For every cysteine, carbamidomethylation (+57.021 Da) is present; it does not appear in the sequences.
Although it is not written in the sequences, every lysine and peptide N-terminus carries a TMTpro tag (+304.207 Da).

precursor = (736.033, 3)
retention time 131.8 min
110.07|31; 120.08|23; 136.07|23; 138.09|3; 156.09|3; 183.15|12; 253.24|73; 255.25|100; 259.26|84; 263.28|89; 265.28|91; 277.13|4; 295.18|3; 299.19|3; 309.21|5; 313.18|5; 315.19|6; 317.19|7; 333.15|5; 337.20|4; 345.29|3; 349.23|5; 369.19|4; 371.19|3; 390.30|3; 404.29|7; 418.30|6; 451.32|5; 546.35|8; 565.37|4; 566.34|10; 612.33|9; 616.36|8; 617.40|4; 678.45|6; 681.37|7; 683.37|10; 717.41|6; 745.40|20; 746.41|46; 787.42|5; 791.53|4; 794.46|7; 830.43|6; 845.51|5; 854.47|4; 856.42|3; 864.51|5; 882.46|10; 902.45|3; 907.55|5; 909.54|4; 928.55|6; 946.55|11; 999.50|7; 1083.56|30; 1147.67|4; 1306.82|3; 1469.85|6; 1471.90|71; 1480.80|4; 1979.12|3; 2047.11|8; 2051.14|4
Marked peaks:
120.08	F immonium
136.07	Y immonium
612.33	b3
683.37	b4
787.42	y6
830.43	b5
902.45	y7
999.50	y8
Peptide: SGYAFVDYPDQNWAIR (prob. 0.90)
Mods: only the fixed ones | Elemental formula: C96[13C]7H145N23[15N]2O29 | Monoisotopic mass: 2205.0816 Da | Matched intensity: 9% | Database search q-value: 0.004 | Taxon: Cricetulus griseus | Precursor neutral mass: 2205.077 Da
Another precursor seems to contribute: LQAEVTLPSVQGDLK [z=3] - y1 451.32, b2 546.35, b3 617.40, b5 845.51, y5 864.51, b6 946.55, y8 1147.67

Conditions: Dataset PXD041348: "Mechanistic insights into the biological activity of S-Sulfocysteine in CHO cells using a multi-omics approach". The sample was taken from Cricetulus griseus. Sample conditions: run type: fraction series; strain: CHO-K1 GS; material: cells; extract: tryptic peptides, high pH reversed-phase fraction; fraction: fraction 3. Digestion of the proteins employed trypsin. The mass spectrometer was timsTOF Pro.